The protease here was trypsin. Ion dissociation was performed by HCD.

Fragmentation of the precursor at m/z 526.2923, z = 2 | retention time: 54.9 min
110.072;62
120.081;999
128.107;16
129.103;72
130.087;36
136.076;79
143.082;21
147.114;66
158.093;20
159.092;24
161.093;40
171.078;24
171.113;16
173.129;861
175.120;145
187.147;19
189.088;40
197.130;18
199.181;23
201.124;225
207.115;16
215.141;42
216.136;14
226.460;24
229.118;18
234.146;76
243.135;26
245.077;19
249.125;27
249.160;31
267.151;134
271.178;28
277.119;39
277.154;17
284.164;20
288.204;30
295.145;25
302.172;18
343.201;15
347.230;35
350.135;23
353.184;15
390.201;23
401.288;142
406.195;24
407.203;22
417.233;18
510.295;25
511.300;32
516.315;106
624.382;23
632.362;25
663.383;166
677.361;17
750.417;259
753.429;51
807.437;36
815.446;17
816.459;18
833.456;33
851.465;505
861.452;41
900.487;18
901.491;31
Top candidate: SLTSFDLLR [high, 99%]
Modifications: none
Elemental formula: C47H78N12O15
Matched intensity: 74%
Cleavages seen: 7 of 8
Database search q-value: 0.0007
Residues the ladder does not order: S1-L2
Marked peaks:
m/z 120.08: immonium F
m/z 158.09: y1-NH3
m/z 161.09: internal TS-CO
m/z 171.08: internal TS-H2O
m/z 173.13: a2
m/z 175.12: y1
m/z 187.15: internal LT-CO
m/z 189.09: internal TS
m/z 197.13: internal LT-H2O
m/z 201.12: b2
m/z 215.14: internal LT
m/z 229.12: internal DL
m/z 271.18: y2-NH3
m/z 284.16: b3-H2O
m/z 288.20: y2
m/z 302.17: b3
m/z 350.14: internal SFD
m/z 401.29: y3
m/z 417.23: y7-H2O 2+
m/z 516.32: y4
m/z 663.38: y5
m/z 750.42: y6
m/z 833.46: y7-H2O
m/z 851.47: y7